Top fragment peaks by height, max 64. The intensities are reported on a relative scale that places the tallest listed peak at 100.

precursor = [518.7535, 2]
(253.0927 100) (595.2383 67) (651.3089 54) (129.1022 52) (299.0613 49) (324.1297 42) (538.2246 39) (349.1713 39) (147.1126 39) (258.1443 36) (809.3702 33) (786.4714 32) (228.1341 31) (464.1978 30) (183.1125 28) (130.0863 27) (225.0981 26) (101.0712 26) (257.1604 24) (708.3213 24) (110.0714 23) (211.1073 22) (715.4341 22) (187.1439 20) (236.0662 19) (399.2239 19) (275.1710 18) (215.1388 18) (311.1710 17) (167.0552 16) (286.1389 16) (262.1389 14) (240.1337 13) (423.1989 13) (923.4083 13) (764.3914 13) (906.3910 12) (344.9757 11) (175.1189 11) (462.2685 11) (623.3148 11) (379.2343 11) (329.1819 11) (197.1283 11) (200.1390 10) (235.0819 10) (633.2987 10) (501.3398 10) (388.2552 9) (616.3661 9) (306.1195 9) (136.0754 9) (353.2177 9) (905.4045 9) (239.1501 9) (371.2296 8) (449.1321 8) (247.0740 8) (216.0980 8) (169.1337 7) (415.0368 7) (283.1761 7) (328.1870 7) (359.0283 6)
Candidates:
1. LNTIMDSDK | 99%
Calculated mass: 1035.4907 Da | Explained intensity: 34% | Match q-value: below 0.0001 | Neutral mass: 1035.492 Da
Fragment annotation:
* 129.1022 = y1-H2O
* 130.0863 = y1-NH3
* 147.1126 = y1
* 200.1390 = a2
* 211.1073 = b2-NH3
* 228.1341 = b2
* 262.1389 = y2
* 311.1710 = b3-H2O
* 329.1819 = b3
* 349.1713 = y3
* 449.1321 = internal-MDSD
* 464.1978 = y4
* 595.2383 = y5
* 708.3213 = y6
* 809.3702 = y7
* 905.4045 = y8-H2O
* 906.3910 = y8-NH3
* 923.4083 = y8

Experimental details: This sample is of Drosophila melanogaster origin. The protease here was trypsin. Recorded with HCD fragmentation (instrument: Q Exactive).